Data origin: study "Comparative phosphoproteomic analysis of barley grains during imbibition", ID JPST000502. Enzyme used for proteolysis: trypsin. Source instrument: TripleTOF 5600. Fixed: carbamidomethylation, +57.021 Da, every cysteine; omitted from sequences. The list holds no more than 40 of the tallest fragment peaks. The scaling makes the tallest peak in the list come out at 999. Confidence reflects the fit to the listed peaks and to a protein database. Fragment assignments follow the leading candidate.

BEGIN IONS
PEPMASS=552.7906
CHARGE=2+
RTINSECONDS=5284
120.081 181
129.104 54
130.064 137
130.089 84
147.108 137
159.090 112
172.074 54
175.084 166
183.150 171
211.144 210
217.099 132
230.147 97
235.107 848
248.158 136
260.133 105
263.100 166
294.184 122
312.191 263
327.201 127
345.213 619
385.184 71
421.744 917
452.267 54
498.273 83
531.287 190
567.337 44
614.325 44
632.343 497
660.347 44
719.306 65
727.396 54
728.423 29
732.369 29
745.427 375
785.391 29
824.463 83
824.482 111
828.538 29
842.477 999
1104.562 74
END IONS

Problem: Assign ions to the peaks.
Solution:
248.158  y2
345.213  y3
531.287  y4
632.343  y5
745.427  y6
842.477  y7
421.744  y7 2+
263.100  b2
129.104  y1-H2O
130.089  y1-NH3
230.147  y2-H2O
327.201  y3-H2O
614.325  y5-H2O
824.463  y7-H2O
235.107  a2
183.150  internal PL-CO
211.144  internal PL
312.191  internal PLT
498.273  internal PLTW
120.081  imm F
159.090  imm W

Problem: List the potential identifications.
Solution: DFPLTWPTK [very strong]

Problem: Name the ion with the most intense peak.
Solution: m/z 842.477 is identified as y7, representing the last 7 residues (PLTWPTK), charge 1+.

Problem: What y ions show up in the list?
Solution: y2, y3, y4, y5, y6 and y7.